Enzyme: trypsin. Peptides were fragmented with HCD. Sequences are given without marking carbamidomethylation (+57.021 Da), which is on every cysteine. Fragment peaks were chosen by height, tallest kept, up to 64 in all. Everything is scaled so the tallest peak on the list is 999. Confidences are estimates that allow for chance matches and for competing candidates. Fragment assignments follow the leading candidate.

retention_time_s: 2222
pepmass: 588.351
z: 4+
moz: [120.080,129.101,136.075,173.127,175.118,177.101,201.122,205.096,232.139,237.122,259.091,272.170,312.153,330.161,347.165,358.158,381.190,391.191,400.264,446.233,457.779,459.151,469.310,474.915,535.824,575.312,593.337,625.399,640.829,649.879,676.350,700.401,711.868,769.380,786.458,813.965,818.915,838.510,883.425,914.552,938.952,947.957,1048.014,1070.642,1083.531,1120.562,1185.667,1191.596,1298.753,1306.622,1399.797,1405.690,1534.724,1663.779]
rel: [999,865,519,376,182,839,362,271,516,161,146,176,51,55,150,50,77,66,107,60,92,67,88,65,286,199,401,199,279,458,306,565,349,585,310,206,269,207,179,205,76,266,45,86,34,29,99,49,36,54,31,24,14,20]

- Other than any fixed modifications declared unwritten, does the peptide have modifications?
  The answer is no.

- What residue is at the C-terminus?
  R, arginine.

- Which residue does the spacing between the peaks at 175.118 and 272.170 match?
  A residue mass of 97.053, that of proline (P), matches the observed gap of 97.052.

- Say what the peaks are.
  175.118 (y1); 272.170 (y2); 400.264 (y3); 786.458 (y6); 914.552 (y7); 457.779 (y7^2); 1070.642 (y9); 535.824 (y9^2); 1185.667 (y10); 593.337 (y10^2); 1298.753 (y11); 649.879 (y11^2); 1399.797 (y12); 700.401 (y12^2); 813.965 (y14^2); 469.310 (b5); 625.399 (b7); 838.510 (b9)

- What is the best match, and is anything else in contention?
  GKLGLVGVNLTLDGVKSWLKPR (confident)